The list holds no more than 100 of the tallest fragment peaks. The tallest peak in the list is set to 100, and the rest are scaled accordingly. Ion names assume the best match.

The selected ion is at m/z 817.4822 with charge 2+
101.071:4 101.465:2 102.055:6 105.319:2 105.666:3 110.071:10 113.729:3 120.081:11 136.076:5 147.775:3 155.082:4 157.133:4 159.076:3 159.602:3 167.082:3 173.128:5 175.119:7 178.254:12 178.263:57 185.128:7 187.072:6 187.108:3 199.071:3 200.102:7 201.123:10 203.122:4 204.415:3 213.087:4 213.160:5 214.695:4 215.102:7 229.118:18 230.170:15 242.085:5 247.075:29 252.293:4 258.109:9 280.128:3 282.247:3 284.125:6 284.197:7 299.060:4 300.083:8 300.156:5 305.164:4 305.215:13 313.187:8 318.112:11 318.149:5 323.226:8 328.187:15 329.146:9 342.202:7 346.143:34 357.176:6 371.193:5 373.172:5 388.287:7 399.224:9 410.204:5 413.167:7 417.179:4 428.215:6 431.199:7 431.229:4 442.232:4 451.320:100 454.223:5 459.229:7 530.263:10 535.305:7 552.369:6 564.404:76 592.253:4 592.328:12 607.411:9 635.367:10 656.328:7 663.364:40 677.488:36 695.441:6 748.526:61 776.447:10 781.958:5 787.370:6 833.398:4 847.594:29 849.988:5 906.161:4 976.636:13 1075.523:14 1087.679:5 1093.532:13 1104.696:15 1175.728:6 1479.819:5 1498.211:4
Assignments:
immonium Q	101.071
immonium E	102.055
LA-CO internal	157.133
LA internal	185.128
DV-CO internal	187.108
AQ internal	200.102
EV-CO internal	201.123
VL internal	213.160
DV internal	215.102
EV internal	229.118
b2	247.075
QE internal	258.109
VLA internal	284.197
EVA internal	300.156
tag ion	305.215
LAQ internal	313.187
a3	318.149
DVL internal	328.187
AQE internal	329.146
b3	346.143
QEV internal	357.176
DVLA internal	399.224
AQEV internal	428.215
a4	431.229
LAQE internal	442.232
y1	451.320
b4	459.229
b5	530.263
y2	564.404
y3	677.488
y4	748.526
b7	787.370
y5	847.594
y6	976.636
y7	1104.696
y8	1175.728
Call: MDVLAQEVALLK[+304.2071], 0.99
Formula: C67[13C]7H129N15[15N]2O21S; Error: +3.3 ppm; Intensity explained: 57%; Backbone bonds with an ion: 10 of 11; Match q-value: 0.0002; From protein: Tetranectin (Clec3b, P43025); Residues: 51-62; Protein's organism: Mus musculus

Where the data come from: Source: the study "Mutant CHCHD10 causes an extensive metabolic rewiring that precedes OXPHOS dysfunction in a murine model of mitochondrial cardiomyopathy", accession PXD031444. Organism(s): Mus musculus. Sample conditions: material: heart. Enzymatic digestion was performed using trypsin. Acquisition: HCD on Orbitrap Fusion Lumos.